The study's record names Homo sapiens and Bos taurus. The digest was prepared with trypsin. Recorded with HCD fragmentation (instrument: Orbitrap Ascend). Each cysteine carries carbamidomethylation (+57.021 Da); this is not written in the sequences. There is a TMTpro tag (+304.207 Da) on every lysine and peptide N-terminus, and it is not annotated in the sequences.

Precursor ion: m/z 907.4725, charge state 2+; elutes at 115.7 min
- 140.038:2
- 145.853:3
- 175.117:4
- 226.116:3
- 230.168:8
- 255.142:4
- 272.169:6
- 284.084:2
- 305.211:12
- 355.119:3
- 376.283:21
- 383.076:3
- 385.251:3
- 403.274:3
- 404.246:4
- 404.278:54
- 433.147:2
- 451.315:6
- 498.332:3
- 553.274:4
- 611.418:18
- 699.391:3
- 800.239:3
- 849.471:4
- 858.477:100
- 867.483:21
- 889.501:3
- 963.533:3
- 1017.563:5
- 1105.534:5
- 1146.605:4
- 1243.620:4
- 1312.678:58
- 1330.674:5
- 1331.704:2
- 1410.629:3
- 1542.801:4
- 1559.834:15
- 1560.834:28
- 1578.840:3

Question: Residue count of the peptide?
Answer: A total of 13 residues.

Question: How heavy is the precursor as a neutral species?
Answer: M = (m/z − 1.00728) × 2 = 1812.930 Da.

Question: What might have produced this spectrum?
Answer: VPS(+79.97)EGAYDIILPR
Probability correct: 0.99

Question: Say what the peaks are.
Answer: 175.117 [y1 +R]; 272.169 [y2 +P]; 385.251 [y3 +L]; 498.332 [y4 +I]; 611.418 [y5 +I]; 889.501 [y7 +YD]; 1017.563 [y9 +GA]; 1146.605 [y10 +E]; 404.278 [b1 +V]; 255.142 [y2-NH3]; 1312.678 [y12-H3PO4]; 699.391 [b4-H3PO4]; 1105.534 [b8-H3PO4]; 1331.704 [b10-H3PO4]; 376.283 [a1]; 858.477 [precursor-H3PO4^2]; 305.211 [cleaved tag]